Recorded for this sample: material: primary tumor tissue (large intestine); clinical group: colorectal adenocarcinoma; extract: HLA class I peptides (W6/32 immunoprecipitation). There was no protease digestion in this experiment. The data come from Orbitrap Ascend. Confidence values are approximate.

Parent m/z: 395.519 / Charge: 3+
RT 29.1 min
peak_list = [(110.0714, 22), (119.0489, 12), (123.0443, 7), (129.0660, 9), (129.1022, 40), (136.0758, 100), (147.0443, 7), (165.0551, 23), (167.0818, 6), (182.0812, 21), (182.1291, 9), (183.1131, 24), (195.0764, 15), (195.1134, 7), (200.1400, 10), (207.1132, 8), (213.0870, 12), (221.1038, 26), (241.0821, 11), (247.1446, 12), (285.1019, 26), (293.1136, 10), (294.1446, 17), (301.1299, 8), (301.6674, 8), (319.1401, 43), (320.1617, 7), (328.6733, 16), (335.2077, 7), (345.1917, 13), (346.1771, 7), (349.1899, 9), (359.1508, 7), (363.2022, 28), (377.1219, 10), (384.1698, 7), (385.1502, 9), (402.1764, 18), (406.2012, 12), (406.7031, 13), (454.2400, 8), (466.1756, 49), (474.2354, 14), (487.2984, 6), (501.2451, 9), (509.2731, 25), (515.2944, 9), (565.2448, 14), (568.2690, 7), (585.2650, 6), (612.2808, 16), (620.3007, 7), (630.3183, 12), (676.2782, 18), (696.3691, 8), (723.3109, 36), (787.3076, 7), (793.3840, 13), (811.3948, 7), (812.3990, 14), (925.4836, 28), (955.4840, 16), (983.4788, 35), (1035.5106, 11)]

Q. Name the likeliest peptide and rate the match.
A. KAYEQVM[Oxidation]HY
Certainty: near certain

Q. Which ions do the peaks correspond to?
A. 110.07 (imm. H), 136.08 (imm. Y), 182.08 (y1), 182.13 (b2-H2O), 183.11 (b2-NH3), 200.14 (b2), 301.13 (y2-H2O), 319.14 (y2), 335.21 (a3), 345.19 (b3-H2O), 346.18 (b3-NH3), 363.20 (b3), 384.17 (internal VM[Oxidation]H), 402.18 (y3-CH4SO), 466.18 (y3), 474.24 (b4-H2O), 501.25 (y4-CH4SO), 565.24 (y4), 620.30 (b5), 676.28 (y5-NH3)

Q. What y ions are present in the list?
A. y1, y2, y3 and y4.

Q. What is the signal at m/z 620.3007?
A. The signal at m/z 620.3007 is annotated b5: the first 5 residues (KAYEQ), charge 1+.